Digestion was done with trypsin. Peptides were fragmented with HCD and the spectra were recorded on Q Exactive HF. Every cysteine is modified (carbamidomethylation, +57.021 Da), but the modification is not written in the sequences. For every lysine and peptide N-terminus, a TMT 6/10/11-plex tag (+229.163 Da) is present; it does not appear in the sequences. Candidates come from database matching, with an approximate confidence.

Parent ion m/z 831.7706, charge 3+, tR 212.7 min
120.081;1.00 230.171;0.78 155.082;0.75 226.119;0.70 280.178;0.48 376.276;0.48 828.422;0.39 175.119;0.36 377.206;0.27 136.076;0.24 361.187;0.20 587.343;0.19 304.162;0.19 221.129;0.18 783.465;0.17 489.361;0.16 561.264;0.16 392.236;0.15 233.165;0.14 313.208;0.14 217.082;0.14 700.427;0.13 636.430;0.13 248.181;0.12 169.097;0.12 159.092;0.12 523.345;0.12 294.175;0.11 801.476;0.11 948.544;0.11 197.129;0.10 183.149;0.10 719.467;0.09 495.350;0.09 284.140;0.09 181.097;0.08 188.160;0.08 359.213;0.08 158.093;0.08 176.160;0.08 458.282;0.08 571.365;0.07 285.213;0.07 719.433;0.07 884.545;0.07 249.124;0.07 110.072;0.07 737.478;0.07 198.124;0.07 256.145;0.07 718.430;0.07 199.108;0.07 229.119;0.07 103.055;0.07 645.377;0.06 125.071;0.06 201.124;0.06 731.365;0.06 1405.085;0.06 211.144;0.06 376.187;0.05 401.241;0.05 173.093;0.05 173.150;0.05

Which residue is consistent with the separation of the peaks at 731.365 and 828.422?
The gap equals 97.057 and corresponds to proline (P), which has a residue mass of 97.053.

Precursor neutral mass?
Using (m/z − 1.00728) × 3, the mass is 2492.290 Da.

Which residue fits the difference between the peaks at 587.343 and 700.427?
The distance between the peaks is 113.084, which fits the residue mass of leucine or isoleucine (L/I), 113.084.

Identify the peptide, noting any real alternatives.
M[Oxidation]PILTFIDTPGAYPGIGAEER
Posterior probability: 0.99

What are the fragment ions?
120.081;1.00[immonium F] 230.171;0.78[whole tag] 155.082;0.75[unknown] 226.119;0.70[internal PGA] 280.178;0.48[unknown] 376.276;0.48[unknown] 828.422;0.39[y8] 175.119;0.36[y1] 377.206;0.27[b1] 136.076;0.24[immonium Y] 361.187;0.20[unknown] 587.343;0.19[b3] 304.162;0.19[y2] 221.129;0.18[unknown] 783.465;0.17[b5-H2O] 489.361;0.16[unknown] 561.264;0.16[y5] 392.236;0.15[unknown] 233.165;0.14[unknown] 313.208;0.14[unknown] 217.082;0.14[unknown] 700.427;0.13[b4] 636.430;0.13[b4-CH4SO] 248.181;0.12[unknown] 169.097;0.12[unknown] 159.092;0.12[unknown] 523.345;0.12[b3-CH4SO] 294.175;0.11[unknown] 801.476;0.11[b5] 948.544;0.11[b6] 197.129;0.10[unknown] 183.149;0.10[unknown] 719.467;0.09[unknown] 495.350;0.09[unknown] 284.140;0.09[unknown] 181.097;0.08[unknown] 188.160;0.08[unknown] 359.213;0.08[unknown] 158.093;0.08[y1-NH3] 176.160;0.08[unknown] 458.282;0.08[unknown] 571.365;0.07[unknown] 285.213;0.07[unknown] 719.433;0.07[unknown] 884.545;0.07[b6-CH4SO] 249.124;0.07[unknown] 110.072;0.07[unknown] 737.478;0.07[b5-CH4SO] 198.124;0.07[unknown] 256.145;0.07[unknown] 718.430;0.07[unknown] 199.108;0.07[unknown] 229.119;0.07[unknown] 103.055;0.07[unknown] 645.377;0.06[unknown] 125.071;0.06[unknown] 201.124;0.06[unknown] 731.365;0.06[y7] 1405.085;0.06[unknown] 211.144;0.06[unknown] 376.187;0.05[internal FID] 401.241;0.05[unknown] 173.093;0.05[unknown] 173.150;0.05[unknown]

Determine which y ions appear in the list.
y1, y2, y5, y7 and y8.

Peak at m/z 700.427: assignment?
Identity of m/z 700.427: b4 - the first 4 residues (MPIL), charge 1+.

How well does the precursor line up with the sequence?
The calculated value is m/z 831.7681, and the resulting error is +3.0 ppm.

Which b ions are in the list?
b1, b3, b4, b5 and b6.